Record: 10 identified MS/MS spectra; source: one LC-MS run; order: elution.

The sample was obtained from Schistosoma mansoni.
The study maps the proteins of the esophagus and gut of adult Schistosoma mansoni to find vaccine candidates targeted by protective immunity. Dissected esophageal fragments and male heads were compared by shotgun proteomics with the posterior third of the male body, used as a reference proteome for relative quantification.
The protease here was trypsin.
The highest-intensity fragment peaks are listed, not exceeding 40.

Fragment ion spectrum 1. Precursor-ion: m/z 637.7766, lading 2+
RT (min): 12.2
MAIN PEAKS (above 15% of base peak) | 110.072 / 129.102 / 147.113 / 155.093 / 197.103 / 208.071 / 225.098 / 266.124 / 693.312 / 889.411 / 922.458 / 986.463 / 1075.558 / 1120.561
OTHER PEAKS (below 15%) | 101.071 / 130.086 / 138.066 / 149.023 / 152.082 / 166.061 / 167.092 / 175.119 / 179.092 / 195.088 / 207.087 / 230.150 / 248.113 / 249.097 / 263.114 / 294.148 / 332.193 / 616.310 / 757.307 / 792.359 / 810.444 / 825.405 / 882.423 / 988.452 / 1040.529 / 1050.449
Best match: SHPPVSNM(+15.99)DM(+15.99)K
Assignment confidence: highly likely
Mods: oxidation on M8 and oxidation on M10; Monoisotopic mass: 1273.5431 Da; Matched intensity: 54%
Peaks accounted for:
  147.11 y1+
  294.15 y2+
  1050.45 y9+
  225.10 b2+
  129.10 y1-H2O+
  130.09 y1-NH3+
  230.15 y2-CH4SO+
  792.36 y7-CH4SO+
  889.41 y8-CH4SO+
  986.46 y9-CH4SO+
  207.09 b2-H2O+
  197.10 a2+
  110.07 Imm-H

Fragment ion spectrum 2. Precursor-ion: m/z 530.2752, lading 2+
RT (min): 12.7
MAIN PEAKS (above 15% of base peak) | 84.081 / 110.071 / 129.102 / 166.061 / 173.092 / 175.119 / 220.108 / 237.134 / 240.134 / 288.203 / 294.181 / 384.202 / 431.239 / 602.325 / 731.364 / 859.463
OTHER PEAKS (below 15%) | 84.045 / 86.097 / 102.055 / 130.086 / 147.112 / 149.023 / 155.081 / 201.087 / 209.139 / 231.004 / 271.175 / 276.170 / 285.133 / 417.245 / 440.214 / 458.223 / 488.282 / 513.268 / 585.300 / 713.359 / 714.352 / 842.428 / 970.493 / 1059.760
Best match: AEKENAEIR
Assignment confidence: almost certain
Mods: none; Monoisotopic mass: 1058.5356 Da; Matched intensity: 45%
Peaks accounted for:
  175.12 y1+
  288.20 y2+
  417.25 y3+
  488.28 y4+
  602.33 y5+
  731.36 y6+
  859.46 y7+
  201.09 b2+
  458.22 b4+
  271.18 y2-NH3+
  585.30 y5-NH3+
  713.36 y6-H2O+
  842.43 y7-NH3+
  970.49 y8-H2O+
  440.21 b4-H2O+
  173.09 a2+
  84.05 Imm-E-H2O
  84.08 Imm-K-NH3
  86.10 Imm-L/I
  102.06 Imm-E

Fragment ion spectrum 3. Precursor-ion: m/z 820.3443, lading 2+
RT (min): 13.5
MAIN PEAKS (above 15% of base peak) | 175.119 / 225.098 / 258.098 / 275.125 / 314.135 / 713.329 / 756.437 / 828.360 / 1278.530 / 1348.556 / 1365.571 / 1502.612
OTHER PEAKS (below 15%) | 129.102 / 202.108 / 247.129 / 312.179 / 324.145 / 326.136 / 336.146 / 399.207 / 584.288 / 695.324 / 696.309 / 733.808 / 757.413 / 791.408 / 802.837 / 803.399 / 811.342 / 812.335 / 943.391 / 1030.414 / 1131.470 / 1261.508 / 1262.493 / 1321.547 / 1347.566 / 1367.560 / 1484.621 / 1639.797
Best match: HHSFTSDDENASHR
Assignment confidence: almost certain
Mods: none; Monoisotopic mass: 1638.6771 Da; Matched intensity: 72%
Peaks accounted for:
  175.12 y1+
  312.18 y2+
  399.21 y3+
  584.29 y5+
  713.33 y6+
  828.36 y7+
  943.39 y8+
  1030.41 y9+
  1131.47 y10+
  1278.53 y11+
  1365.57 y12+
  1502.61 y13+
  275.13 b2+
  812.34 b7+
  695.32 y6-H2O+
  696.31 y6-NH3+
  1261.51 y11-NH3+
  1347.57 y12-H2O+
  1348.56 y12-NH3+
  1484.62 y13-H2O+
  247.13 a2+
  811.34 precursor-H2O++
  225.10 int HS

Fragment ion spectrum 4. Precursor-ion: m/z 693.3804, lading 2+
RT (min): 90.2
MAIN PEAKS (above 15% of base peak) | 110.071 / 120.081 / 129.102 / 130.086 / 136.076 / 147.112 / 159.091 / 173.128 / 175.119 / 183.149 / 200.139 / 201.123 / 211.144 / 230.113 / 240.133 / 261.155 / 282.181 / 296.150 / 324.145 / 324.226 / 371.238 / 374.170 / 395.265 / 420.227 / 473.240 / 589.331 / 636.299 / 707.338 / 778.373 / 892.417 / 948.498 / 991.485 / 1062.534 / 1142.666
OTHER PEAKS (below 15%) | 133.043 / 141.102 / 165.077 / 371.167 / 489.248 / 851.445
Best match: LPLAVNAASEC(+57.02)LK
Assignment confidence: highly likely
Mods: carbamidomethylation on C11; Monoisotopic mass: 1384.7384 Da; Matched intensity: 45%
Peaks accounted for:
  147.11 y1+
  420.23 y3+
  636.30 y5+
  707.34 y6+
  778.37 y7+
  892.42 y8+
  991.49 y9+
  211.14 b2+
  324.23 b3+
  395.27 b4+
  129.10 y1-H2O+
  130.09 y1-NH3+
  183.15 a2+
  230.11 int AAS
  282.18 int PLA
  133.04 Imm-C(cam)

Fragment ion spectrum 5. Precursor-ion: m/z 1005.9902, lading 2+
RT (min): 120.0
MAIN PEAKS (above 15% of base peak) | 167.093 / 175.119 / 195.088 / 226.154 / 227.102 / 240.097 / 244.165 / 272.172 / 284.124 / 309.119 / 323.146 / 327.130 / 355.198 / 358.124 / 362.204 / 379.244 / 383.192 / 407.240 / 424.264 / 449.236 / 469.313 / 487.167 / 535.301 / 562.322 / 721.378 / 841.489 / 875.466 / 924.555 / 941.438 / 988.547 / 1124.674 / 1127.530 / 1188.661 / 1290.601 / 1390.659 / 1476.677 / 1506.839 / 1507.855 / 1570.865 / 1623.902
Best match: VIGHQWYWSYELSSGAK
Assignment confidence: highly likely
Mods: none; Monoisotopic mass: 2009.9636 Da; Matched intensity: 26%
Peaks accounted for:
  362.20 y4+
  449.24 y5+
  562.32 y6+
  1127.53 y10+
  1290.60 y11+
  1476.68 y12+
  407.24 b4+
  535.30 b5+
  721.38 b6+
  379.24 a4+
  323.15 int GHQ

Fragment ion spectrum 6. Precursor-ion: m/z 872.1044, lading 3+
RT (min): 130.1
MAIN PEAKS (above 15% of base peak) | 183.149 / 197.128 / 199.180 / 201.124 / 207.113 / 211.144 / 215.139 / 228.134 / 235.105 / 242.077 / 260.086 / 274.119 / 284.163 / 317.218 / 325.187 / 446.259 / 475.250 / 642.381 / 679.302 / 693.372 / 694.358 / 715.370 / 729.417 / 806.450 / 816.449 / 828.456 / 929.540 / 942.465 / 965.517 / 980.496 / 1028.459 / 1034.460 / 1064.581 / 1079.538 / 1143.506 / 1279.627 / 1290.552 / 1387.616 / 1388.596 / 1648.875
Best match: SVLHQQLTSSWDDSTLSSPVEGLK
Assignment confidence: highly likely
Mods: none; Monoisotopic mass: 2613.2922 Da; Matched intensity: 24%
Peaks accounted for:
  317.22 y3+
  446.26 y4+
  642.38 y6+
  729.42 y7+
  816.45 y8+
  929.54 y9+
  693.37 b6+
  806.45 b7+
  284.16 int SPV

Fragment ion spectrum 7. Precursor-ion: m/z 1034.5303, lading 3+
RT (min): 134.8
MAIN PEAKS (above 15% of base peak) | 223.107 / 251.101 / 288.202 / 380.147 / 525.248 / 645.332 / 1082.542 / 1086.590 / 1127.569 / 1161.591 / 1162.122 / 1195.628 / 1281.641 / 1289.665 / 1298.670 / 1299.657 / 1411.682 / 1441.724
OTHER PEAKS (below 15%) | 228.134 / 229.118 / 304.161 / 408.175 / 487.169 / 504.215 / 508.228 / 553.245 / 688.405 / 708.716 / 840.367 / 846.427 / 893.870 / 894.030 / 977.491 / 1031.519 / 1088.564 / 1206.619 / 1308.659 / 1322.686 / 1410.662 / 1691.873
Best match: NFQNIYPPSHVLHLSNIPPSVTENDIR
Assignment confidence: highly likely
Mods: none; Monoisotopic mass: 3100.5730 Da; Matched intensity: 24%
Peaks accounted for:
  288.20 y2+
  846.43 y7+
  1127.57 y10+
  1441.72 y13+
  1691.87 y15+
  1161.59 y21++
  504.22 b4+

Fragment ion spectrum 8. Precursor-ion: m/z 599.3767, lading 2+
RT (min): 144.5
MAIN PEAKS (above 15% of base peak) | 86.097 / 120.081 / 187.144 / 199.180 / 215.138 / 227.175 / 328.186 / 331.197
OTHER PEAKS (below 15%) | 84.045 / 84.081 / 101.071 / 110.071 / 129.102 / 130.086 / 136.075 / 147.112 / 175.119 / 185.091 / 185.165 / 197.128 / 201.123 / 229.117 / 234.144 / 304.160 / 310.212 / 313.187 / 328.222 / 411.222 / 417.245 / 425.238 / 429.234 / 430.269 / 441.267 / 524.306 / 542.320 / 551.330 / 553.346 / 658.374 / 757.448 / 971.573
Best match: LLTLVDLVPSK
Assignment confidence: almost certain
Mods: none; Monoisotopic mass: 1196.7380 Da; Matched intensity: 79%
Peaks accounted for:
  147.11 y1+
  234.14 y2+
  331.20 y3+
  430.27 y4+
  658.37 y6+
  757.45 y7+
  971.57 y9+
  227.18 b2+
  328.22 b3+
  129.10 y1-H2O+
  130.09 y1-NH3+
  313.19 y3-H2O+
  310.21 b3-H2O+
  199.18 a2+
  185.09 int PS
  187.14 int LT-CO
  197.13 int VP
  201.12 int DL-CO
  215.14 int LT
  229.12 int DL
  328.19 int LVD
  425.24 int DLVP
  429.23 int TLVD
  441.27 int LVDL
  84.08 Imm-K-NH3
  86.10 Imm-L/I

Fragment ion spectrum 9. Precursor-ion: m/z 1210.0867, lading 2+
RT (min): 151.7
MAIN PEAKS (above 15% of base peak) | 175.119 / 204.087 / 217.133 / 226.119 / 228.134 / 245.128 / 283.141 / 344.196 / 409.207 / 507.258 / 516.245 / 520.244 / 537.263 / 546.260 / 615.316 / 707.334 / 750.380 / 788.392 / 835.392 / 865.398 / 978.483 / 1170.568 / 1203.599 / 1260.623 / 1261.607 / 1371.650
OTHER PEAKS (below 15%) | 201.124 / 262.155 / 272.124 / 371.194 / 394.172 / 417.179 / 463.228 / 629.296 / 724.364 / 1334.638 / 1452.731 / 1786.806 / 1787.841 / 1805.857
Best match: VGDPFVSDTIQGPQIDNVQFDK
Assignment confidence: highly likely
Mods: none; Monoisotopic mass: 2418.1703 Da; Matched intensity: 65%
Peaks accounted for:
  409.21 y3+
  537.26 y4+
  750.38 y6+
  865.40 y7+
  978.48 y8+
  1203.60 y10+
  1260.62 y11+
  272.12 b3+
  516.25 b5+
  615.32 b6+
  520.24 y4-NH3+
  1371.65 y12-NH3+
  1787.84 y16-NH3+
  217.13 int PF-CO
  226.12 int PQ
  228.13 int VQ
  245.13 int PF
  283.14 int QGP
  344.20 int PFV
  417.18 int GDPF

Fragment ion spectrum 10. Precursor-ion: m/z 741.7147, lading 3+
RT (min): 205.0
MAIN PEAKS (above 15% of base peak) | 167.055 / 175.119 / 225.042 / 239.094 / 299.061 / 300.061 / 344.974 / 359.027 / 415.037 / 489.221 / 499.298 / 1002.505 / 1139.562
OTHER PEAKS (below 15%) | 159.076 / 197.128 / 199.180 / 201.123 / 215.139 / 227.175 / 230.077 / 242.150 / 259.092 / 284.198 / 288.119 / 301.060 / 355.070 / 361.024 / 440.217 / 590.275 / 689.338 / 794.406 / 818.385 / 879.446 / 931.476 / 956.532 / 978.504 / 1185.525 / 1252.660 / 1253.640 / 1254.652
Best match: SAEELLQSIIHALEVTPGC(+57.02)R
Assignment confidence: highly likely
Mods: carbamidomethylation on C19; Monoisotopic mass: 2222.1365 Da; Matched intensity: 23%
Peaks accounted for:
  175.12 y1+
  489.22 y4+
  590.28 y5+
  689.34 y6+
  818.39 y7+
  931.48 y8+
  1002.51 y9+
  1139.56 y10+
  1252.66 y11+
  159.08 b2+
  288.12 b3+